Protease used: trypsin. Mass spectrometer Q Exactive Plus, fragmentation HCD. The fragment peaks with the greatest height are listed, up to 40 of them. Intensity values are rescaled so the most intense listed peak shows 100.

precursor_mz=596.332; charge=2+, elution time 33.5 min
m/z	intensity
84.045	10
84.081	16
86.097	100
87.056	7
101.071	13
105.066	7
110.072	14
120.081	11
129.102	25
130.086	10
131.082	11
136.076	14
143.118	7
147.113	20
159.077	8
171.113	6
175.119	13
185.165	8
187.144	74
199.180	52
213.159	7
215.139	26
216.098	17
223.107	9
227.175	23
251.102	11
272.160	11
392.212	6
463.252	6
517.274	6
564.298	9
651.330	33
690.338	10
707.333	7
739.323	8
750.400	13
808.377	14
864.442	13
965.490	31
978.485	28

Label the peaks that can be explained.
m/z 84.08: immonium K-NH3
m/z 86.10: immonium L/I
m/z 87.06: immonium N
m/z 129.10: y1-H2O
m/z 130.09: y1-NH3
m/z 131.08: internal GT-CO
m/z 147.11: y1
m/z 159.08: internal GT
m/z 187.14: internal LT-CO
m/z 199.18: a2
m/z 215.14: internal LT
m/z 216.10: internal TN
m/z 227.18: b2
m/z 392.21: y4
m/z 463.25: y5
m/z 564.30: y6
m/z 651.33: y7
m/z 750.40: y8
m/z 864.44: y9
m/z 965.49: y10

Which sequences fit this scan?
LLTNVSTAGTSK (confident, 99%)

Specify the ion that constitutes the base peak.
The identity of the m/z 86.097 peak is immonium L/I: the immonium ion of leucine or isoleucine.

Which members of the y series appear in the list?
y1, y4, y5, y6, y7, y8, y9 and y10.